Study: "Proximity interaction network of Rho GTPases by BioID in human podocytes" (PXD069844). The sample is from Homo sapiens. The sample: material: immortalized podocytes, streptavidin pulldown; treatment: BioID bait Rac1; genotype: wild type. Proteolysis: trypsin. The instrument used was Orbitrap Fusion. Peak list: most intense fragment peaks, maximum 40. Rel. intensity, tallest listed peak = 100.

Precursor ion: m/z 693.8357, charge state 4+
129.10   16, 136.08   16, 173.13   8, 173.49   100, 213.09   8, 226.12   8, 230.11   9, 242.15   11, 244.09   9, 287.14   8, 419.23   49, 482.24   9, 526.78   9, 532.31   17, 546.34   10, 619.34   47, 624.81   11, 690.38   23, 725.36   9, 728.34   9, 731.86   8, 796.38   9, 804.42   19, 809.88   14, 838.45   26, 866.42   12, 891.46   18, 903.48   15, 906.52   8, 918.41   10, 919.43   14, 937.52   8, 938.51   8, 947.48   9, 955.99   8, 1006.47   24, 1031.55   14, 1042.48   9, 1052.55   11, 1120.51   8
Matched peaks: 129.10 [y1-H2O+], 136.08 [immonium Y], 230.11 [internal AAS], 419.23 [y4+], 526.78 [b9++], 532.31 [y5+], 546.34 [b5+], 619.34 [y6+], 624.81 [y12++], 690.38 [y7+], 725.36 [internal PVHVYE], 731.86 [y14++], 796.38 [y15++], 838.45 [b7+], 918.41 [y17++], 937.52 [b8+], 1006.47 [b17++], 1052.55 [b9+], 1120.51 [y11+]
Suggested sequence: LPVHVYEVDEEVDKDEDAASLGSQK
Confidence in the match: 99%
Elemental formula: C119H186N30O46
Calculated monoisotopic mass: 2771.3137 Da
Intensity explained: 50%
Bond coverage: 13 of 24
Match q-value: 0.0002
From protein: Dedicator of cytokinesis protein 9 (DOCK9, Q9BZ29)
Organism: Homo sapiens
Measured neutral mass: 2771.314 Da